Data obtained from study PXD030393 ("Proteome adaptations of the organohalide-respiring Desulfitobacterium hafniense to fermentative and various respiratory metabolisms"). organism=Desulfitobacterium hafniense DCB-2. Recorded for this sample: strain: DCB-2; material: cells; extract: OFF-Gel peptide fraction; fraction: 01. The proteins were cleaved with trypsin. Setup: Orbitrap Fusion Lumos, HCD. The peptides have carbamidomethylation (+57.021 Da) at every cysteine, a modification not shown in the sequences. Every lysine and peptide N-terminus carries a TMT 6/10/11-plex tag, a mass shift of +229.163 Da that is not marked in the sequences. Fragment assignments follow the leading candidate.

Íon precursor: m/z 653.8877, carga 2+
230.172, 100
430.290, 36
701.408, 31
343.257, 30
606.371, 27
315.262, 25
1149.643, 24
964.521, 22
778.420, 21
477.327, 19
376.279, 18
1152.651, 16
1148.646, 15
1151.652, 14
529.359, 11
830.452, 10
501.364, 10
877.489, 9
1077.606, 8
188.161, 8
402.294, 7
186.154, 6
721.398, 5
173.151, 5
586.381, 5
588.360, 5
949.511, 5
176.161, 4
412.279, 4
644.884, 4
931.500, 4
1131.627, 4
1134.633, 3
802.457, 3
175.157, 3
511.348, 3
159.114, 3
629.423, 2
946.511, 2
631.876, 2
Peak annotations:
ion	m/z
cleaved tag	230.172
a1	315.262
b1	343.257
y1	376.279
a2	402.294
b2-H2O	412.279
b2	430.290
y2	477.327
a3	501.364
b3-H2O	511.348
b3	529.359
b4	586.381
y3-H2O	588.360
y3	606.371
precursor-H2O^2	644.884
b5	701.408
y4	721.398
y5	778.420
a6	802.457
b6	830.452
y6	877.489
b7	931.500
y7-H2O	946.511
y7	964.521
Candidate sequences:
* LSVGDETK (very high, 99%)
Molecular formula: C51[13C]8H101N11[15N]2O19
Calculated monoisotopic mass: 1305.7546 Da
Share of listed intensity explained: 77%
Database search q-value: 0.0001
Taxon: Desulfitobacterium hafniense
Order not fixed by the main ion series: none